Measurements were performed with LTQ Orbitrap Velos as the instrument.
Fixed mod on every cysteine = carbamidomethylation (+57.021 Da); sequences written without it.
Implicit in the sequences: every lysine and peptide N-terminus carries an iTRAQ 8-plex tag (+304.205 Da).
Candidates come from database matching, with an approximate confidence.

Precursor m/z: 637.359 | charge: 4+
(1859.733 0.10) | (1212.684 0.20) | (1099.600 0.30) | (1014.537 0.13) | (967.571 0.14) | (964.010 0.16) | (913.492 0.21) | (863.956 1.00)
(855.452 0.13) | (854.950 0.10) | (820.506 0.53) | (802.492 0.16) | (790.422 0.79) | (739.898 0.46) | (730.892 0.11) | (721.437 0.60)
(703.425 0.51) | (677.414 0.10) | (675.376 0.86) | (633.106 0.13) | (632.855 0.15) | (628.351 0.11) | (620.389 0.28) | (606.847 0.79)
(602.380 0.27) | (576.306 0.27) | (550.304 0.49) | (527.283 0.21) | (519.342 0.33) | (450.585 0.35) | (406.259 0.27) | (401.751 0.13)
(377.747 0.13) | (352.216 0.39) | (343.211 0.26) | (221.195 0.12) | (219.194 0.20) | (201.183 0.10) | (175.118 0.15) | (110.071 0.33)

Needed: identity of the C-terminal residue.
R, arginine.

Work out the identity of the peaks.
175.12 y_1 +R, 377.75 y_3++ +FK, 1099.60 y_6 +SEE, 550.30 y_6++, 1212.68 y_7 +L, 606.85 y_7++, 675.38 y_8++ +H, 450.59 y_8+++, 739.90 y_9++ +E, 790.42 y_10++ +T, 527.28 y_10+++, 863.96 y_11++ +F, 576.31 y_11+++, 913.49 y_12++ +V, 964.01 y_13++ +T, 1014.54 y_14++ +T, 406.26 b_1 +T, 519.34 b_2 +L, 620.39 b_3 +T, 721.44 b_4 +T, 820.51 b_5 +V, 967.57 b_6 +F, 730.89 y_9-H2O++, 854.95 y_11-H2O++, 602.38 b_3-H2O, 703.43 b_4-H2O, 802.49 b_5-H2O, 632.86 precursor-H2O++++, 633.11 precursor-NH3++++, 110.07 immonium H, 855.45 y_11-H2O++ isotope

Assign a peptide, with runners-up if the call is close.
  TLTTVFTEHLSEEFKR (99%)

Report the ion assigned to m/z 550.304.
The identity of the m/z 550.304 peak is y_6++: the last 6 residues (SEEFKR), charge 2+.

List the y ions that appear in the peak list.
y1, y3, y6, y7, y8, y9, y10, y11, y12, y13 and y14.